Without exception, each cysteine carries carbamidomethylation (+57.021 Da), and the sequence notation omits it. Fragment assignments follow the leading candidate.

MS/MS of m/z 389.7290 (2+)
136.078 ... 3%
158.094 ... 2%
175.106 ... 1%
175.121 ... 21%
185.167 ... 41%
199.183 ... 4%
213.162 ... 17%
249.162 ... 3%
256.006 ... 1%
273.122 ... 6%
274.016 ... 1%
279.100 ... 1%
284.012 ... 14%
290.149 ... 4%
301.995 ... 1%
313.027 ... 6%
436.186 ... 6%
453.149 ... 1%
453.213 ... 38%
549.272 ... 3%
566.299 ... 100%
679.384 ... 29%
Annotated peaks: y(1) +R 175.121 | y(2) +D 290.149 | y(3) +Y 453.213 | y(4) +I 566.299 | y(5) +L 679.384 | b(2) +VL 213.162 | y(1)-NH3 158.094 | y(2)-NH3 273.122 | y(3)-NH3 436.186 | y(4)-NH3 549.272 | a(2) 185.167 | internal YD 279.100 | immonium Y 136.078
Sequences that fit: {"VLIYDR": "99%"}
Theoretical neutral mass: 777.4385 Da | Error: +6.4 ppm | Protein's organism: Homo sapiens | Order not shown by the fragments: none

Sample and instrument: This one is from Homo sapiens. Digestion: trypsin. Ions fragmented via HCD.